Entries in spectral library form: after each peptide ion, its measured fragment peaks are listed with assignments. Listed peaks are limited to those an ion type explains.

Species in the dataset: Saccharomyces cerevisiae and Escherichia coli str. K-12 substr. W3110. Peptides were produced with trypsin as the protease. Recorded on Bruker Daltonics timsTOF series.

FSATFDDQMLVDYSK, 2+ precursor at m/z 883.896
{288.133, 38} = b3-H2O
{389.182, 53} = b4-H2O
{397.208, 50} = y3
{407.197, 30} = b4
{512.237, 97} = y4
{526.267, 33} = a5
{536.247, 26} = b5-H2O
{554.259, 26} = b5
{611.303, 98} = y5
{669.280, 30} = b6
{855.428, 65} = y7
{874.890, 27} = parent-H2O²⁺
{875.385, 79} = parent-NH3²⁺
{1098.511, 32} = y9
{1213.541, 100} = y10
{1360.604, 39} = y11
{1461.645, 28} = y12
{1514.676, 48} = y13-H2O
{1532.670, 53} = y13
Posterior probability: 0.99

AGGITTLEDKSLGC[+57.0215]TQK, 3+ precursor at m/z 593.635
{574.271, 16} = y10-H2O²⁺
{706.355, 9} = y6
{775.370, 16} = y7-H2O
{793.385, 44} = y7
{825.923, 7} = y15²⁺
{921.482, 7} = y8
{1018.483, 5} = y9-H2O
{1036.498, 7} = y9
{1165.534, 6} = y10
{1278.630, 25} = y11
{1480.725, 100} = y13
{1707.847, 24} = y16
Posterior probability: 0.99